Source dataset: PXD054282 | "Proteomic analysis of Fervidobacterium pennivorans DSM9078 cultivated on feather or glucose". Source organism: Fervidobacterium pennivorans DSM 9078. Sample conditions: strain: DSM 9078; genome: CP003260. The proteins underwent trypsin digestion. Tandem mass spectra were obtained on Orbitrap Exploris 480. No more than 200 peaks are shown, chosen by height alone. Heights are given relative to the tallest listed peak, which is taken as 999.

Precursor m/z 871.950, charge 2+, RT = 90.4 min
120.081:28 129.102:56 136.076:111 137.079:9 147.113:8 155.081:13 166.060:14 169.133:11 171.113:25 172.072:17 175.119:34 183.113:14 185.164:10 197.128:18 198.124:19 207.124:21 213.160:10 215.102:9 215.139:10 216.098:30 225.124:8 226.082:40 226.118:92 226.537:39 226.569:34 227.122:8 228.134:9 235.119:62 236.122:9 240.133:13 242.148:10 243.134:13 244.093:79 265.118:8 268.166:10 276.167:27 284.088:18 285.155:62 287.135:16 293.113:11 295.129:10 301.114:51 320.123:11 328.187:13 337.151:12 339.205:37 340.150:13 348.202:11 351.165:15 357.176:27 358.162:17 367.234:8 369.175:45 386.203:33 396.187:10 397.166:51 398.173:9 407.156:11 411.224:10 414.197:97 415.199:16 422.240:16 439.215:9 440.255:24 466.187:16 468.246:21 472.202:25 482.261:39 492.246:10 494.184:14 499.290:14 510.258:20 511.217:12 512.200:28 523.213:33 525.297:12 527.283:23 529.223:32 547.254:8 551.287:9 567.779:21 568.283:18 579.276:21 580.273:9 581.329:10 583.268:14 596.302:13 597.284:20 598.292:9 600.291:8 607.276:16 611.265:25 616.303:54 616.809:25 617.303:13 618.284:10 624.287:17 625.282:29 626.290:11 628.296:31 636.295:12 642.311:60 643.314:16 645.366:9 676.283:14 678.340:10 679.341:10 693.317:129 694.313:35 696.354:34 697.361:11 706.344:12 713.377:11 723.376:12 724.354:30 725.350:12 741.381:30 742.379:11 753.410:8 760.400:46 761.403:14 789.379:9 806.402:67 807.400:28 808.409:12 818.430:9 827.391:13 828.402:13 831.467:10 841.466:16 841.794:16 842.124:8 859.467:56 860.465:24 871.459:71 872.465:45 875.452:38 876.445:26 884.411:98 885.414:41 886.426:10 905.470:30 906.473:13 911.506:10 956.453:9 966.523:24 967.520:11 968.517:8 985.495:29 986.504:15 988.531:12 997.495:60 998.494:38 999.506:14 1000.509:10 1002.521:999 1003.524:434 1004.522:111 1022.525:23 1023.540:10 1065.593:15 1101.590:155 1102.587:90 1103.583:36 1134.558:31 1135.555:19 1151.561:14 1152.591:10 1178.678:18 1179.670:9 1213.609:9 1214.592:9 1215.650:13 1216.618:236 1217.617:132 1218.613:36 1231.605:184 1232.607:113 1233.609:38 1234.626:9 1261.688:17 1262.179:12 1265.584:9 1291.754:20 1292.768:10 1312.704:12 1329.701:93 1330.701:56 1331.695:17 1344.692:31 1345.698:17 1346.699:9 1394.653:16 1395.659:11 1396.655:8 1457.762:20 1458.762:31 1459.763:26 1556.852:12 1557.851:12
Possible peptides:
1. LGNELDVPVIGLGC(+57.02)MR (confidence 99%)
Calculated monoisotopic mass: 1741.8855 Da
Backbone bonds with an ion: 13 of 15
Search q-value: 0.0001
Precursor neutral mass: 1741.885 Da
Order taken from the database: L1-G2, C14-M15
What each peak is:
169.13,internal-VP-CO
171.11,b2
172.07,internal-GN
175.12,y1
185.16,internal-VI-CO
197.13,internal-VP
213.16,internal-VI
215.10,internal-DV
215.14,internal-EL-CO
225.12,internal-EL-H2O
226.08,internal-NE-H2O
228.13,internal-GLG
243.13,internal-EL
244.09,internal-NE
285.16,b3
301.11,internal-GNE
328.19,internal-LDV
340.15,internal-ELD-H2O
357.18,internal-NEL
358.16,internal-ELD
367.23,internal-PVIG
386.20,a4
396.19,b4-H2O
411.22,internal-DVPV
414.20,b4
415.20,b4 13C
466.19,y3
472.20,internal-NELD
499.29,a5
510.26,b5-NH3
523.21,y4
527.28,b5
625.28,b6-NH3
626.29,b6-NH3 13C
636.30,y5
642.31,b6
643.31,b6 13C
693.32,y6
724.35,b7-NH3
741.38,b7
742.38,b7 13C
789.38,y7-NH3
806.40,y7
807.40,y7 13C
808.41,y7 13C2
905.47,y8
906.47,y8 13C
985.50,y9-NH3
986.50,y9-NH3 13C
1002.52,y9
1003.52,y9 13C
1004.52,y9 13C2
1101.59,y10
1102.59,y10 13C
1103.58,y10 13C2
1216.62,y11
1217.62,y11 13C
1218.61,y11 13C2
1329.70,y12
1330.70,y12 13C
1331.70,y12 13C2
Looks chimeric with: SGAAISM(+15.99)PGM(+15.99)MDTILNLGLNDETVK (3+), giving y1 147.11, b3 216.10, b4 287.14, y7 818.43, y8 875.45, y9 988.53, y11 1215.65